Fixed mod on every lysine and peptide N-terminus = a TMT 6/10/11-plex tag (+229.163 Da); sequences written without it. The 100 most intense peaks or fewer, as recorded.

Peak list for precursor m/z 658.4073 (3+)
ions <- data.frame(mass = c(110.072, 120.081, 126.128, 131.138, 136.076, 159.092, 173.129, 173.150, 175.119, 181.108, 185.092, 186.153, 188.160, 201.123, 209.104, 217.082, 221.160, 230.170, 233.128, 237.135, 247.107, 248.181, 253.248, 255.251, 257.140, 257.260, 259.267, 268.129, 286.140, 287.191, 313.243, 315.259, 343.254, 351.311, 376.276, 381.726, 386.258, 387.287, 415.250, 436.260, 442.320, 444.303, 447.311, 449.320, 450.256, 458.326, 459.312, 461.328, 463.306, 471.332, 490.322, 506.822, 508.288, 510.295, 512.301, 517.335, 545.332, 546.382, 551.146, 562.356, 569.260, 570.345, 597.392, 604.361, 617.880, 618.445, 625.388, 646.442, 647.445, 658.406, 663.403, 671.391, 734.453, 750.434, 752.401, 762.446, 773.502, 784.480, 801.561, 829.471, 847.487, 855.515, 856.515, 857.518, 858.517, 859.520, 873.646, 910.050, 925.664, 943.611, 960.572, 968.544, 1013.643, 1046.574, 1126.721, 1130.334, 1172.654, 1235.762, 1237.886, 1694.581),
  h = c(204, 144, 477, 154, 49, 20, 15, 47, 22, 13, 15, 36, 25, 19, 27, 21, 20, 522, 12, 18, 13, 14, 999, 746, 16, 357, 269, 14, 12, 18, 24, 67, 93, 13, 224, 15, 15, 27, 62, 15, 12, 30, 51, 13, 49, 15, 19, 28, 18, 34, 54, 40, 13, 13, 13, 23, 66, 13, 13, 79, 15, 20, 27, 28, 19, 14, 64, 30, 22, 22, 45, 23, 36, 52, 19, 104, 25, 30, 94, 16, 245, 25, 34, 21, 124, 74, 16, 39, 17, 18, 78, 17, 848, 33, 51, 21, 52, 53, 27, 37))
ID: LTKPDIPSTWK
Conf.: 99%
Calculated mass: 1972.1966 Da; Error: +1.8 ppm; Matched intensity: 41%; Backbone bonds with an ion: 9 of 10; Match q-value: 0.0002; Source protein: NADP-dependent oxidoreductase domain-containing protein (KIW84_076556, A0A9D5A1C6); Protein positions: 125-135; Protein's organism: Pisum sativum; Observed mass: 1972.200 Da; Order not shown by the fragments: P4-D5
What each peak is:
126.128 reporter ion
131.138 reporter ion
159.092 W immonium
230.170 whole tag
268.129 int(PST-H2O)
286.140 int(PST)
315.259 a(1)+
343.254 b(1)+
376.276 y(1)+
444.303 b(2)+
545.332 y(2)-NH3+
562.356 y(2)+
570.345 int(KPD)
658.406 parent+++
663.403 y(3)+
671.391 int(TKPD)
750.434 y(4)+
801.561 b(3)+
829.471 y(5)-H2O+
847.487 y(5)+
960.572 y(6)+
1013.643 b(5)+
1126.721 b(6)+
1172.654 y(8)+

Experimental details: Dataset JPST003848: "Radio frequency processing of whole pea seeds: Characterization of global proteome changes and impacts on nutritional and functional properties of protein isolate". Organism(s): Lathyrus oleraceus subsp. oleraceus. The sample: material: seed protein isolate. Protein cleavage by trypsin. The instrument used was Q Exactive.